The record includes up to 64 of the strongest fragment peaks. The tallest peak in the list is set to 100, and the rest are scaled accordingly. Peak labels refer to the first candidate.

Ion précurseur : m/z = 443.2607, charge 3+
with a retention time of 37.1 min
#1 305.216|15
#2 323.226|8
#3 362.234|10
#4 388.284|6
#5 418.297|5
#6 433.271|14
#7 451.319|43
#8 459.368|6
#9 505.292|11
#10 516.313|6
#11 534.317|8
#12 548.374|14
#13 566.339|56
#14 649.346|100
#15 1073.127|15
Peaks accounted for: b4 at 649.346 | y2 at 566.339 | y1 at 451.319 | b2 at 433.271 | b1 at 362.234 | b3 at 534.317 | b3-H2O at 516.313
Sequence: (+304.21)-GATDIDK(+304.21)
P(correct): 0.99
Elemental formula: C45[13C]14H100N10[15N]4O19; Mass error: -2.8 ppm; Explained intensity: 75%; Cleavages seen: 6 of 6; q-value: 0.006; Measured neutral mass: 1326.760 Da

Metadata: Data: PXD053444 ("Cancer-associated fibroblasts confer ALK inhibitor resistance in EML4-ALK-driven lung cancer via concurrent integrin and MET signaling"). Sample from Homo sapiens. The sample: run type: fraction series; extract: whole proteome (no phospho-enrichment); tmt channels: vehicle (DMSO) or ALK inhibitor (AL1), monoculture or coculture with fibroblasts, 4 replicates each; fraction: 10. Digest: trypsin. Source instrument: Q Exactive.